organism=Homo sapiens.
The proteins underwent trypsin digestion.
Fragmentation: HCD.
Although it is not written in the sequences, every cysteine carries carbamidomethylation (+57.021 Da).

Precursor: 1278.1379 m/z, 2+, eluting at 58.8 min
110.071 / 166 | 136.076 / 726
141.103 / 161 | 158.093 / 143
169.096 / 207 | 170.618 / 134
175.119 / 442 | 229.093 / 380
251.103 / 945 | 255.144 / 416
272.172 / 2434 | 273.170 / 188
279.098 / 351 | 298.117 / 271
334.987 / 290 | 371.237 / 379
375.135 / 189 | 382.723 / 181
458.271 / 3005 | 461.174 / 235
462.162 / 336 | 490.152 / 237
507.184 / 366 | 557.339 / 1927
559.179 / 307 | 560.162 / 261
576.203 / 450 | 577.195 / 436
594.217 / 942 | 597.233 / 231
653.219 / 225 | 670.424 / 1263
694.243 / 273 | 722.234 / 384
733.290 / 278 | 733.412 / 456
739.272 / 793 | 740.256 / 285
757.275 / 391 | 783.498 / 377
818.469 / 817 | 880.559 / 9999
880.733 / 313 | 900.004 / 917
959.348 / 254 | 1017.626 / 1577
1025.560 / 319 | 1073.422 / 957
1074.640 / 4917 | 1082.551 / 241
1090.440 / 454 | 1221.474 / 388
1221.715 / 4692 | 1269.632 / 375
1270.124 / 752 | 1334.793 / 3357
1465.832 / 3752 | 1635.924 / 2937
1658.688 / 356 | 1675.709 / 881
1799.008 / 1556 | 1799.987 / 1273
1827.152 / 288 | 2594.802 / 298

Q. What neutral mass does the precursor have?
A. 2554.261 Da, where the mass equals 2 times (m/z − 1.00728).

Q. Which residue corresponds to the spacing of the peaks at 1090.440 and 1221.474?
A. The match is methionine (M): gap 131.034, residue mass 131.040.

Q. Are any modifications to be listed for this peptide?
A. Modifications to report: none.

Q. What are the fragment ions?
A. y_1 = 175.12 | y_2 = 272.17 | y_3 = 371.24 | y_4 = 458.27 | y_5 = 557.34 | y_6 = 670.42 | y_7 = 783.50 | y_8 = 880.56 | y_9 = 1017.63 | y_10 = 1074.64 | y_11 = 1221.72 | y_12 = 1334.79 | y_13 = 1465.83 | y_13++ = 733.41 | y_15 = 1635.92 | y_15++ = 818.47 | y_16 = 1799.01 | y_16++ = 900.00 | b_2 = 279.10 | b_4 = 507.18 | b_5 = 594.22 | b_6 = 757.28 | b_9 = 1090.44 | b_10 = 1221.47 | b_14 = 1675.71 | y_1-NH3 = 158.09 | y_2-NH3 = 255.14 | b_3-H2O = 375.14 | b_4-NH3 = 490.15 | b_5-H2O = 576.20 | b_5-NH3 = 577.20 | b_6-H2O = 739.27 | b_6-NH3 = 740.26 | b_8-H2O = 959.35 | b_9-NH3 = 1073.42 | b_14-NH3 = 1658.69 | a_2 = 251.10 | prec-NH3++ = 1269.63 | internal NN = 229.09 | Imm-H = 110.07 | Imm-Y = 136.08 | prec-NH3++ iso1 = 1270.12

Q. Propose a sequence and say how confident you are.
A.
* DYNNSYYGLMLFGHPLLVSVPR | 99%